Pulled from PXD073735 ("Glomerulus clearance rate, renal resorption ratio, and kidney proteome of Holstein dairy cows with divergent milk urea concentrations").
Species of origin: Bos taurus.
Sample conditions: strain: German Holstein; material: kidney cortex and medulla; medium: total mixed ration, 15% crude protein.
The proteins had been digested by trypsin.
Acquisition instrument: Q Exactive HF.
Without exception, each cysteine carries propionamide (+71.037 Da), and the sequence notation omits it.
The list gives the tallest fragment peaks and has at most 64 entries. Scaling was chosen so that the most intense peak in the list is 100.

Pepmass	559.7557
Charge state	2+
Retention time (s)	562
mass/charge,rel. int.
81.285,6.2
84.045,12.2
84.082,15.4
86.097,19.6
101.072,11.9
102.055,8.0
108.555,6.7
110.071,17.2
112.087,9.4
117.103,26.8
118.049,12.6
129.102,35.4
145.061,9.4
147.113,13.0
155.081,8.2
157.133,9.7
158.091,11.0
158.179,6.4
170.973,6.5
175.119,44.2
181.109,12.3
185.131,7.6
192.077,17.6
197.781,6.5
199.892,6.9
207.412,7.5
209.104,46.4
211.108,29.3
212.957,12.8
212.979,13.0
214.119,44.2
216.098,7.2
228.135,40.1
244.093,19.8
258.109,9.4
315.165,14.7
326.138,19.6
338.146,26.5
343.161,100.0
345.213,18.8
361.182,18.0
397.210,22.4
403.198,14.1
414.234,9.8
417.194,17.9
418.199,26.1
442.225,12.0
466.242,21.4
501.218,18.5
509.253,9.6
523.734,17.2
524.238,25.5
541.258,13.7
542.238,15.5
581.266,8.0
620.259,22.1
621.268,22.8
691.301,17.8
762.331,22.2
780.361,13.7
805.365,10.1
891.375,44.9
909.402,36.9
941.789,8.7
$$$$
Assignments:
891.375,y9
175.119,y1
228.135,b2
211.108,b2-NH3
762.331,y8
620.259,y6
501.218,y10-H2O(2+)
361.182,y3
691.301,y7
84.045,imm(E-H2O)
101.072,imm(Q)
158.091,y1-NH3
112.087,imm(R-NH3)
102.055,imm(E)
216.098,internal AGS
Match: VQEAAGSDGER 95%
Formula: C43H71N15O20; Calculated monoisotopic mass: 1117.5000 Da; Precursor error: -2.8 ppm; Explained intensity: 26%; Source protein: FERM domain-containing protein 8 (FRMD8, A5PK03); Location: 237-247; Organism: Bos taurus; Observed mass: 1117.497 Da; Residues the ladder does not order: V1-Q2, G6-D8, G9-E10
Likely interfering peptide: AHEAQDAGYR (2+, m/z 559.25): b2 209.104, b3 338.146, y4 466.242, y5 581.266, y7 780.361, y8 909.402